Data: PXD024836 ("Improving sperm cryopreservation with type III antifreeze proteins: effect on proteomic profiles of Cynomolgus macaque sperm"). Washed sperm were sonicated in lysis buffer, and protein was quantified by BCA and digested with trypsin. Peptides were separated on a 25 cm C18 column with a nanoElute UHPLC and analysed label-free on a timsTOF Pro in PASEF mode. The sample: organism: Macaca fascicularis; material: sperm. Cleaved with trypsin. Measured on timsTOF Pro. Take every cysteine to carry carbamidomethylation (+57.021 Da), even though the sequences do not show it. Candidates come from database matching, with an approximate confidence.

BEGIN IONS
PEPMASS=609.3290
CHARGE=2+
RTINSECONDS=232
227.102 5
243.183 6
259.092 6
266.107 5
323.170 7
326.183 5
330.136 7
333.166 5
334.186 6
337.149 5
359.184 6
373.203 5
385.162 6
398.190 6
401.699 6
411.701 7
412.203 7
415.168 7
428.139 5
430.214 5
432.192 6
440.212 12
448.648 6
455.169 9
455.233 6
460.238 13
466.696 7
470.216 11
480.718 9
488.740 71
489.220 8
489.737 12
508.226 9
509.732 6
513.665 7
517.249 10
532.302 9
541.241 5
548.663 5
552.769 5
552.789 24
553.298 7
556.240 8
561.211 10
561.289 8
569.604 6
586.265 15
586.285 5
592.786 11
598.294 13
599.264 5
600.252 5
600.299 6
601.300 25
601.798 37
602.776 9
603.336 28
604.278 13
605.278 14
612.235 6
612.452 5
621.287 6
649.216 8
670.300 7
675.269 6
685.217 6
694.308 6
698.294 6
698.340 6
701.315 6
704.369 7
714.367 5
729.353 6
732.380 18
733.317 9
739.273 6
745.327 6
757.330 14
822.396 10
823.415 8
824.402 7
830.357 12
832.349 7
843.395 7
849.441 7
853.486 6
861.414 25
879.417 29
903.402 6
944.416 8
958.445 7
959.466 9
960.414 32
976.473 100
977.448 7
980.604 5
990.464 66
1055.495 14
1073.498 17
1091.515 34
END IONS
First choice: LKPGPGAHSPEK
Estimated probability: 99%
Next best: n/a
PTMs: none
Elemental formula: C54H88N16O16
Share of listed intensity explained: 29%
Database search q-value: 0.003
Termini: one end was not made by the enzyme
Residues the ladder does not order: P5-H8, P10-K12
Marked peaks:
ion	m/z
y(10)	976.47
y(10)++	488.74
y(9)	879.42
y(9)-H2O	861.41
y(11)++	552.79
y(4)	460.24
y(9)++	440.21
y(8)	822.40
internal-PGPGAH	517.25
y(10)-NH3	959.47
y(10)-H2O	958.45
y(8)++ iso1	412.20
y(8)++	411.70
y(3)	373.20